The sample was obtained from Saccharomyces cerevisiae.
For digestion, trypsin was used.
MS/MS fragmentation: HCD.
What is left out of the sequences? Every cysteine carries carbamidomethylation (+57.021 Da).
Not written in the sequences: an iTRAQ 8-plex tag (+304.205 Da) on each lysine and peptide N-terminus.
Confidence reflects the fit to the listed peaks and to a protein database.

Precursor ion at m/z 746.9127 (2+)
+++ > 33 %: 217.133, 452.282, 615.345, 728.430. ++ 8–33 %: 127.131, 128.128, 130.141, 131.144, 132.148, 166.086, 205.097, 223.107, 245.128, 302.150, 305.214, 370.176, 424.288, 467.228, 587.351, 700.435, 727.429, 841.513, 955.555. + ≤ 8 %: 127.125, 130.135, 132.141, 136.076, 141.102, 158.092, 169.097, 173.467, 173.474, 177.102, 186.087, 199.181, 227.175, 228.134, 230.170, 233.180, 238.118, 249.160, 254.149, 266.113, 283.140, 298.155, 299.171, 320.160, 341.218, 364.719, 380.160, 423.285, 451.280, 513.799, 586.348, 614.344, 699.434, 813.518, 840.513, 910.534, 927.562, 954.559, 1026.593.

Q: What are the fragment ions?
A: 166.086 y1, 223.107 y2, 370.176 y3, 467.228 y4, 452.282 b1, 615.345 b2, 728.430 b3, 841.513 b4, 955.555 b5, 1026.593 b6, 205.097 y2-H2O, 424.288 a1, 587.351 a2, 700.435 a3, 813.518 a4, 927.562 a5, 141.102 internal AP-CO, 158.092 internal NA-CO, 169.097 internal AP, 186.087 internal NA, 199.181 internal II-CO, 217.133 internal PF-CO, 227.175 internal II, 228.134 internal IN, 245.128 internal PF, 283.140 internal NAP, 299.171 internal INA, 302.150 internal PFG, 341.218 internal IIN, 136.076 immonium Y, 305.214 cleaved tag

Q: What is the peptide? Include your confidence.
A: FYIINAPFGF
Assignment confidence: 99%

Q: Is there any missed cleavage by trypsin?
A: None were missed.

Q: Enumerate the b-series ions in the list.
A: b1, b2, b3, b4, b5 and b6.